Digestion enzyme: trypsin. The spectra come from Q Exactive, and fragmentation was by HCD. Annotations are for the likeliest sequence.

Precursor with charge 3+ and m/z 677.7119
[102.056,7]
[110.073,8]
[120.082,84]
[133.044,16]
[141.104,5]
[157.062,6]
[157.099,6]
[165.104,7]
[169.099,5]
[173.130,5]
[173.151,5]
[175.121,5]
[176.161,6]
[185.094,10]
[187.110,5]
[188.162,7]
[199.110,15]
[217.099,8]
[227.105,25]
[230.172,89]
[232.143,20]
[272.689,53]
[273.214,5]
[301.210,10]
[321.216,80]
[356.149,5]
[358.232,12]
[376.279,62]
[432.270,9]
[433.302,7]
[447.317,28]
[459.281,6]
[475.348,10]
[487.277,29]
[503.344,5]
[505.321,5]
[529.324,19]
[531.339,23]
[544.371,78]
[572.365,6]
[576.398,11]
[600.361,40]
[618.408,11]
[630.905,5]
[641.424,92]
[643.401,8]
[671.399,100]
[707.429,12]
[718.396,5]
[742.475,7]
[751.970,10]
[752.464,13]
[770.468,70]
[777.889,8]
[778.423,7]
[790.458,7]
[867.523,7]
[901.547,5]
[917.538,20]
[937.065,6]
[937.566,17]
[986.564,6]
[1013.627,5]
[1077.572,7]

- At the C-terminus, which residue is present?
  K, that is, lysine.

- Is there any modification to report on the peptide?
  Yes. The peptide carries the following: a TMT 6/10/11-plex tag on the N-terminus, carbamidomethylation on C7 and a TMT 6/10/11-plex tag on K14.

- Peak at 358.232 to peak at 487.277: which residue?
  The peaks are 129.045 apart, matching glutamate (E) with residue mass 129.043.

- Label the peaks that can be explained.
  376.279 (y1 +K[TMT6plex]) | 447.317 (y2 +A) | 544.371 (y3 +P) | 272.689 (y3(2+)) | 641.424 (y4 +P) | 321.216 (y4(2+)) | 867.523 (y6 +PE) | 358.232 (b1 +[TMT6plex]-Q) | 487.277 (b2 +E) | 600.361 (b3 +L) | 671.399 (b4 +A) | 770.468 (b5 +V) | 917.538 (b6 +F) | 1077.572 (b7 +C[Carbamidomethyl]) | 752.464 (b5-18) | 459.281 (a2) | 572.365 (a3) | 643.401 (a4) | 742.475 (a5) | 141.104 (int PA-28) | 157.099 (int SP-28) | 169.099 (int PA) | 185.094 (int SP) | 199.110 (int PE-28) | 227.105 (int PE) | 102.056 (Imm-E) | 120.082 (Imm-F) | 133.044 (Imm-C(cam)) | 230.172 (whole tag)

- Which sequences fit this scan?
  * [TMT6plex]-QELAVFC[Carbamidomethyl]SPEPPAK[TMT6plex] (confidence 0.99)

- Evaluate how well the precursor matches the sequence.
  Taking 677.7044 as the calculated m/z, the error equals +11.1 ppm.

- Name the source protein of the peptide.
  Talin-1 (Tln1, P26039, Mus musculus), residues 2155 to 2168.

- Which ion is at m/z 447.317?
  It is y2 at m/z 447.317: the last 2 residues (AK), charge 1+.